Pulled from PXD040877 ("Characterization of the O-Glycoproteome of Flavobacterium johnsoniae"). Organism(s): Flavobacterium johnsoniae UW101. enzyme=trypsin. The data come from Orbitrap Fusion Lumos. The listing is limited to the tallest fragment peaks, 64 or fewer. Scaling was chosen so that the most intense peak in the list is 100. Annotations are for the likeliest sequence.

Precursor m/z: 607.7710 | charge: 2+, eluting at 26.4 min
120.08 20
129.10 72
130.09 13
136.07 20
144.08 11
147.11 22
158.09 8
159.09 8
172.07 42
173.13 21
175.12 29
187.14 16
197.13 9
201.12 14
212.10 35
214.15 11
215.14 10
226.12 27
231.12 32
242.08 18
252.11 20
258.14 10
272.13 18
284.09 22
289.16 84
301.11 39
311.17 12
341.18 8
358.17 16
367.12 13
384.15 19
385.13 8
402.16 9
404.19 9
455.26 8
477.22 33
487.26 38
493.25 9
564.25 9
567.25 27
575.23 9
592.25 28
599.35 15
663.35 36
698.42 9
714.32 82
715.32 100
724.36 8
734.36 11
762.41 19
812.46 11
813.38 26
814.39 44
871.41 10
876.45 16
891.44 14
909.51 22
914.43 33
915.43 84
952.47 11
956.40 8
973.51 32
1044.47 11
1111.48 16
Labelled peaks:
y1	175.12
y2	289.16
y3	404.19
y4	567.25
y5	714.32
y6	813.38
y7	914.43
b2	172.07
b3	301.11
b4	402.16
y1-NH3	158.09
y2-NH3	272.13
b3-NH3	284.09
b4-H2O	384.15
b4-NH3	385.13
a2	144.08
F immonium	120.08
Y immonium	136.07
Best hit: NGETVFYDNR
Chance of being right: 0.99
Formula: C52H75N15O19; Theoretical neutral mass: 1213.5364 Da; Matched intensity: 34%; Bond coverage: 8 of 9; Source protein: Antitoxin component YwqK of the YwqJK toxin-antitoxin module (Fjoh_0761, A5FLX0); Location: 431-440; Species: Flavobacterium johnsoniae; Stretches of unproven order: N1-G2